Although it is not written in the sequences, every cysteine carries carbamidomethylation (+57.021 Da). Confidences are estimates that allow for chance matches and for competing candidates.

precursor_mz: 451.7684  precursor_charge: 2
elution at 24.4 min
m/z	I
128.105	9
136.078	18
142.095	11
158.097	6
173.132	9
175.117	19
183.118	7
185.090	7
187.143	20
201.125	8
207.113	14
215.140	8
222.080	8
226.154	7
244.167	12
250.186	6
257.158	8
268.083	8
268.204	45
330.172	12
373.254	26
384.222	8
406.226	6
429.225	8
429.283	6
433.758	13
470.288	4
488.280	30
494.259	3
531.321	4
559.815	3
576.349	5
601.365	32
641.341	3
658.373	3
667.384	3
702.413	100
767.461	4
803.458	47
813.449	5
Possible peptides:
* VTTLDVVR: 0.99
Explained intensity: 54%; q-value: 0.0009; Neutral mass: 901.522 Da; Specificity: one end was not made by the enzyme
Fragment ions:
- 175.117: y1 +R
- 373.254: y3 +VV
- 488.280: y4 +D
- 601.365: y5 +L
- 702.413: y6 +T
- 803.458: y7 +T
- 201.125: b2 +VT
- 257.158: y2-NH3
- 187.143: TL-CO internal
- 215.140: TL internal

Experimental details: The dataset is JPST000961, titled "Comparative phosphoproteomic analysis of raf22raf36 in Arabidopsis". organism=Arabidopsis thaliana. The study examines how the Raf-like kinases Raf36 and Raf22, which act downstream of SnRK2 kinases, shape abscisic acid (ABA) signalling in Arabidopsis. Phosphoproteomes of wild-type and raf22raf36-1 double mutant plants were compared to find proteins phosphorylated downstream of these kinases. The sample was digested using trypsin. These spectra were measured on TripleTOF 5600.